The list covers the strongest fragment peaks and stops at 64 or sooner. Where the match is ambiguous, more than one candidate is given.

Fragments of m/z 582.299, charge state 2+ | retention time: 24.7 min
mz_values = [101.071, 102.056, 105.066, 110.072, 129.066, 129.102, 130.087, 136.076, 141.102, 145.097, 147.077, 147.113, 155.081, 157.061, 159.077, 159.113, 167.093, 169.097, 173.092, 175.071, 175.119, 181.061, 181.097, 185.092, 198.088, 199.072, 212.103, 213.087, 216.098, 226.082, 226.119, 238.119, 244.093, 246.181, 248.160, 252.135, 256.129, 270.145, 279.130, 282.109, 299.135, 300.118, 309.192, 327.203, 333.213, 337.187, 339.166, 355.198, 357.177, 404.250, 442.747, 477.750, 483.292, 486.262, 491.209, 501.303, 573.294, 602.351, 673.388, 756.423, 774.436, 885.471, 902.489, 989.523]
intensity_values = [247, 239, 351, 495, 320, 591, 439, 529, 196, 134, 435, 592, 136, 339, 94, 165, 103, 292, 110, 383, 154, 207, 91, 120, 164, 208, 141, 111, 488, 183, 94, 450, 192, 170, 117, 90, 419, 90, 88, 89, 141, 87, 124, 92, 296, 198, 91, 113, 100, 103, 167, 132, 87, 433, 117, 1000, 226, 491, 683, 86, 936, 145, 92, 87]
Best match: SSSQTATPASVK (confident)
Modifications: none; Monoisotopic mass: 1162.5830 Da; Matched intensity: 71%; Bond coverage: 10 of 11; Taxon: Brugia malayi; Precursor neutral mass: 1162.583 Da; Residues whose order the peaks leave open: none
Matched peaks:
Imm-Q	101.07
y1-H2O+	129.10
y1-NH3+	130.09
internal PA-CO	141.10
internal TA-CO	145.10
a2+	147.08
y1+	147.11
internal TA-H2O	155.08
b2-H2O+	157.06
internal AS	159.08
internal PA	169.10
internal TA	173.09
b2+	175.07
internal SQ-H2O	198.09
internal SQ	216.10
internal PAS-H2O	238.12
b3-H2O+	244.09
y2+	246.18
internal ATP-H2O	252.14
internal PAS	256.13
internal ATP	270.15
y3+	333.21
internal PASV	355.20
internal TPAS	357.18
y4+	404.25
y9-H2O++	442.75
y5-H2O+	483.29
y10-H2O++	486.26
b5+	491.21
y5+	501.30
precursor-H2O++	573.29
y6+	602.35
y7+	673.39
y8-H2O+	756.42
y8+	774.44
y9-NH3+	885.47
y9+	902.49
y10+	989.52

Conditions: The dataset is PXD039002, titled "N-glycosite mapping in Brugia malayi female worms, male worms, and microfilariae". Sample organism: Brugia malayi. Conditions of this sample: material: microfilariae; time: microfilariae; treatment: PNGase F deglycosylation in 18O water; extract: total tryptic peptides (no enrichment). enzyme=trypsin. Note that the data were acquired on Q Exactive with HCD fragmentation.